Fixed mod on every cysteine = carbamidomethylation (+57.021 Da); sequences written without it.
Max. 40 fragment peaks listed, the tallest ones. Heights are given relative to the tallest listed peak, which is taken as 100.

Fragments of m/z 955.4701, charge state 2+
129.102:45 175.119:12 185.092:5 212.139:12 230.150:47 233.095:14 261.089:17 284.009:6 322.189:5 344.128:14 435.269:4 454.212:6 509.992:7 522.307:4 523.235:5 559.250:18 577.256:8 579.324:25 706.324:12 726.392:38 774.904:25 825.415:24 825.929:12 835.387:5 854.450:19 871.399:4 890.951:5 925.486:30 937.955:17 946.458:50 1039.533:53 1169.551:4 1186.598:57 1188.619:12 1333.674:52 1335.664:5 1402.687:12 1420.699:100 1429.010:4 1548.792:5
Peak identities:
ion	m/z
y(12)	1420.699
y(10)	1186.598
y(9)	1039.533
y(11)	1333.674
precursor-H2O++	946.458
int TK	230.150
y(6)	726.392
y(8)	925.486
y(13)++	774.904
y(5)	579.324
y(14)++	825.415
y(7)	854.450
b(5)-H2O	559.250
b(2)	261.089
b(3)-H2O	344.128
a(2)	233.095
b(6)-H2O	706.324
y(12)-H2O	1402.687
int TK-H2O	212.139
y(1)	175.119
b(5)	577.256
y(13)	1548.792
y(2)	322.189
y(15)++	890.951
b(7)	871.399
y(3)	435.269
y(4)	522.307
Possible identities:
* EMTKSFFNAQFGSLFR (very strong)
Modified residues: none
Chemical formula: C88H128N22O24S
Monoisotopic mass: 1908.9193 Da
Precursor mass error: +3.3 ppm
Share of listed intensity explained: 83%
Bond coverage: 15 of 15
From protein: 5'-nucleotidase domain-containing protein 3 (NT5DC3, Q86UY8)
Organism: Homo sapiens
Measured neutral mass: 1908.926 Da
Residues the ladder does not order: none

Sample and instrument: Sample: Homo sapiens. The protease here was trypsin. Fragmentation = HCD.